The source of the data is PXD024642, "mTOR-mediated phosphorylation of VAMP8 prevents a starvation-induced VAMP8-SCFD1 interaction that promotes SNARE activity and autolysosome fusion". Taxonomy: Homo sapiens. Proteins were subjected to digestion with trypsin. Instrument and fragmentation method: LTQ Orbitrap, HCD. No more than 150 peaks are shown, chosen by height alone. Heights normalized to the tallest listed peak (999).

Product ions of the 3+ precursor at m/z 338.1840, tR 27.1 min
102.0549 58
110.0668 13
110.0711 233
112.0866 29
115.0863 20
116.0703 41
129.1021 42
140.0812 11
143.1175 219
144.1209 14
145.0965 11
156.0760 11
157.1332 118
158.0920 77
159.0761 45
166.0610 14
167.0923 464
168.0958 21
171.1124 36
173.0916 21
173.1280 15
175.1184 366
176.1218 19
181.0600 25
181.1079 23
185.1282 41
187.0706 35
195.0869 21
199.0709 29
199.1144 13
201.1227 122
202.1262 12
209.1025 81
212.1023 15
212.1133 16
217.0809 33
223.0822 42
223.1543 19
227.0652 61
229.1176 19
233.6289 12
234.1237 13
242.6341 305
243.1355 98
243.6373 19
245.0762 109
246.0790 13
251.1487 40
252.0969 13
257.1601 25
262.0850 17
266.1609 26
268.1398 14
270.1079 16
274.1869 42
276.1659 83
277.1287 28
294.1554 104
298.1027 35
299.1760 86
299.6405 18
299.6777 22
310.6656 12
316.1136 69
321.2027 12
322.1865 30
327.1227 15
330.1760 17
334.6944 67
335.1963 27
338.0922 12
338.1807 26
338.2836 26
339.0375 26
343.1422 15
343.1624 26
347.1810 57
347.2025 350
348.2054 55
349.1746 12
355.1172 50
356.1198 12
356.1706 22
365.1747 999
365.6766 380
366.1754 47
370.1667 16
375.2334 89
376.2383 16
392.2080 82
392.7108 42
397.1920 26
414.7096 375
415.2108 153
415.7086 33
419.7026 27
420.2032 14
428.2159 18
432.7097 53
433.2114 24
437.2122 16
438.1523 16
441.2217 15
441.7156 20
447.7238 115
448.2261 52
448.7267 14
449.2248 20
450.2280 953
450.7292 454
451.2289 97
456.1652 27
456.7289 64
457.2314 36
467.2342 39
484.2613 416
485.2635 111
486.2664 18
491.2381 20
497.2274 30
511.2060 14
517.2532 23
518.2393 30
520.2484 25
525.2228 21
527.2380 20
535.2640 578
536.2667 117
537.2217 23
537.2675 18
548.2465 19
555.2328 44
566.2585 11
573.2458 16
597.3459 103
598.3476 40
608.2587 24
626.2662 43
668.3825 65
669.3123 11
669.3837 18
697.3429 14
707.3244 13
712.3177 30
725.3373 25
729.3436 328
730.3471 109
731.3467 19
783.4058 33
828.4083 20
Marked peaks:
y1 +R 175.12
y2 +V 274.19
y3 +T 375.23
y4 +C[Carbamidomethyl] 535.26
y5 +H[Carbamidomethyl] 729.34
y5^2+ 365.17
y6 +V 828.41
y6^2+ 414.71
y7^2+ +A 450.23
b2 +IA 185.13
y1-NH3 158.09
y2-NH3 257.16
y4-H2O 517.25
y4-NH3 518.24
y5-NH3 712.32
y5-H2O^2+ 356.17
y7-H2O^2+ 441.22
y7-NH3^2+ 441.72
a2 157.13
p^3+ 338.18
internal AV-CO 143.12
internal AV 171.11
internal TV-CO 173.13
internal TV 201.12
internal C[Carbamidomethyl]T 262.09
internal VH[Carbamidomethyl]-CO 266.16
internal VH[Carbamidomethyl] 294.16
internal H[Carbamidomethyl]C[Carbamidomethyl]-CO 327.12
internal H[Carbamidomethyl]C[Carbamidomethyl] 355.12
internal H[Carbamidomethyl]C[Carbamidomethyl]T-H2O 438.15
internal H[Carbamidomethyl]C[Carbamidomethyl]T 456.17
internal AVH[Carbamidomethyl]C[Carbamidomethyl] 525.22
internal VH[Carbamidomethyl]C[Carbamidomethyl]T 555.23
immonium H 110.07
immonium R-NH3 112.09
internal AV-CO 13C 144.12
y1 13C 176.12
internal TV 13C 202.13
internal H[Carbamidomethyl]C[Carbamidomethyl] 13C 356.12
y5^2+ 13C 365.68
y5^2+ 13C2 366.18
y3 13C 376.24
y6^2+ 13C 415.21
y6^2+ 13C2 415.71
y7^2+ 13C 450.73
y7^2+ 13C2 451.23
y4 13C 536.27
y4 13C2 537.27
y5 13C 730.35
y5 13C2 731.35
Ranking:
  IAVH[Carbamidomethyl]C[Carbamidomethyl]TVR, 0.90
Calculated monoisotopic mass: 1011.5284 Da; Precursor error: +1.8 ppm; Bonds covered: 7 of 7; Protein: Large ribosomal subunit protein uL5 (RPL11, P62913); Precursor neutral mass: 1011.530 Da; Order not shown by the fragments: none